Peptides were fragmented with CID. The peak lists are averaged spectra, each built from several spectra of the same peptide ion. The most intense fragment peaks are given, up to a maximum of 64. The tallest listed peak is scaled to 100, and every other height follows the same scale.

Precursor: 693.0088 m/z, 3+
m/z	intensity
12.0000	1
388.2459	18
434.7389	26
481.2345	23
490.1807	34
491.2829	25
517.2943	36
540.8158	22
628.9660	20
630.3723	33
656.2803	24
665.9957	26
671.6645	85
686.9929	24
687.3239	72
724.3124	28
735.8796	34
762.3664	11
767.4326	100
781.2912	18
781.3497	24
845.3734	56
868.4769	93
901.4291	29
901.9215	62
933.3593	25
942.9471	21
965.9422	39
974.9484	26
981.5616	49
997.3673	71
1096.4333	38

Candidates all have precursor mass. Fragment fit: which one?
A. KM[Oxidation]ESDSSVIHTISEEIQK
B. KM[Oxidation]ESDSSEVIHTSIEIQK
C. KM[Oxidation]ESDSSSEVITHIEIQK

Choice C, KM[Oxidation]ESDSSSEVITHIEIQK.

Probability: 99%
Matched peaks: [(388.2459, "y3"), (517.2943, "y4"), (630.3723, "y5"), (767.4326, "y6"), (868.4769, "y7"), (434.7389, "y7++"), (981.5616, "y8"), (491.2829, "y8++"), (540.8158, "y9++"), (735.8796, "y13++"), (901.4291, "y16++"), (974.9484, "y17++"), (781.2912, "b7"), (997.3673, "b9"), (1096.4333, "b10"), (724.3124, "b13++"), (845.3734, "b15++"), (901.9215, "b16++"), (965.9422, "b17++"), (942.9471, "y17-CH4SO++"), (933.3593, "b9-CH4SO"), (490.1807, "b9-H2O++"), (671.6645, "parent-CH4SO+++"), (686.9929, "parent-H2O+++"), (687.3239, "parent-NH3+++"), (481.2345, "internal THIE")]